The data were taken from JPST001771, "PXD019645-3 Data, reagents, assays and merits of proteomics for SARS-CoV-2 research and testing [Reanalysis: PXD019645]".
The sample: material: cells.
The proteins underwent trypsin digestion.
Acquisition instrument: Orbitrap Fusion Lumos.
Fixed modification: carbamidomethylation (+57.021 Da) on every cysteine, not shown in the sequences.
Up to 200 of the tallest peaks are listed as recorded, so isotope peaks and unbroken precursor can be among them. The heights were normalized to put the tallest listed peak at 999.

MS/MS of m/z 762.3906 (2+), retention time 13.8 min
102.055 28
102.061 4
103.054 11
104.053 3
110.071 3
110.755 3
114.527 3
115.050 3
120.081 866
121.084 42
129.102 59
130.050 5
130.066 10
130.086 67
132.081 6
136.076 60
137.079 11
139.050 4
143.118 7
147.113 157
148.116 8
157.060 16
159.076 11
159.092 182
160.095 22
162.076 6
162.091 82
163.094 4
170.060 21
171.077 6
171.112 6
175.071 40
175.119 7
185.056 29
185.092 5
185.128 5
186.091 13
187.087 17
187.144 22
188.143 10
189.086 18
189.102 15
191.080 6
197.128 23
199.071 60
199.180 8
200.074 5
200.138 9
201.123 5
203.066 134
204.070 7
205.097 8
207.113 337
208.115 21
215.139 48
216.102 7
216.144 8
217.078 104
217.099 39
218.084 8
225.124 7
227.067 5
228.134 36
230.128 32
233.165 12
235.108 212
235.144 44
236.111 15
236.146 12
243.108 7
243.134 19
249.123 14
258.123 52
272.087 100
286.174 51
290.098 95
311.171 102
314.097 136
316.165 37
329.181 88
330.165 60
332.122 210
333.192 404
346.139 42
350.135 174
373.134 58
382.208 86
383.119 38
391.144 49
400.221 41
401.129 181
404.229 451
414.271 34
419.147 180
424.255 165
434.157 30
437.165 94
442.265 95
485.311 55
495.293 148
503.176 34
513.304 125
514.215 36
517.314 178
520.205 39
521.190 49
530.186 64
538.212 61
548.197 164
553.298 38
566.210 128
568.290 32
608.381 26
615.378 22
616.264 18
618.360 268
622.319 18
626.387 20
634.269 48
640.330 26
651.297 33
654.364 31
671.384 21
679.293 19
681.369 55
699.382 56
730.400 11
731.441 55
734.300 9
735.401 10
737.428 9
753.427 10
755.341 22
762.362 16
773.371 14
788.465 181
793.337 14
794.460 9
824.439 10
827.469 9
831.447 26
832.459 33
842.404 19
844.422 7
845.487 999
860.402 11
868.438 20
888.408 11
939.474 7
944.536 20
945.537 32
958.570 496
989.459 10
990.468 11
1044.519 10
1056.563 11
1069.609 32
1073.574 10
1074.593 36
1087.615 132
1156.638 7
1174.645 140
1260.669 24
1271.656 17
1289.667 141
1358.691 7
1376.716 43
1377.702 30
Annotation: 845.487 = y8, 120.081 = imm(F), 958.570 = y9, 404.229 = y3, 333.192 = y2, 207.113 = a2, 618.360 = y5, 235.108 = b2, 332.122 = b3-18, 159.092 = imm(W), 788.465 = y7, 517.314 = y4, 350.135 = b3, 548.197 = b5-18, 147.113 = y1, 1289.667 = y12, 1174.645 = y11, 203.066 = int SD, 1087.615 = y10, 566.210 = b5, 272.087 = int SDS-18, 290.098 = int SDS, 437.165 = b4, 329.181 = int GGIT, 130.086 = y1-17, 538.212 = a5, 330.165 = int SEI, 129.102 = y1-18, 731.441 = y6, 258.123 = int AW, 286.174 = int TIA, 215.139 = int IT, 1376.716 = y13, 121.084 = imm(F) isotope, 175.071 = int SD-28, 217.099 = b2-18, 316.165 = y2-17, 228.134 = int IGG, 651.297 = a6, 1069.609 = y10-18, 230.128 = int AW-28, 185.056 = int SD-18, 102.055 = imm(E), 197.128 = int IT-18, 160.095 = imm(W) isotope, 187.144 = int IT-28, 208.115 = a2 isotope, 679.293 = b6, 243.134 = int EI, 1271.656 = y12-18, 236.111 = b2 isotope, 793.337 = b8, 888.408 = b9-18, 990.468 = b10-18 isotope, 989.459 = b10-18, 827.469 = y8-18, 148.116 = y1 isotope, 216.144 = int IT isotope, 1156.638 = y11-18, 225.124 = int EI-18, 143.118 = int IG-28, 1358.691 = y13-18, 204.070 = int SD isotope, 171.112 = int IG, 185.128 = int IA, 115.050 = int GG
Proposed sequence: FSDSEIGGITIAWK - high
PTMs: none
Molecular formula: C70H106N16O22
Theoretical neutral mass: 1522.7668 Da
Precursor error: -0.1 ppm
Share of listed intensity explained: 69%
Cleavages seen: 13 of 13
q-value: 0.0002
Neutral mass: 1522.767 Da
Order not shown by the fragments: none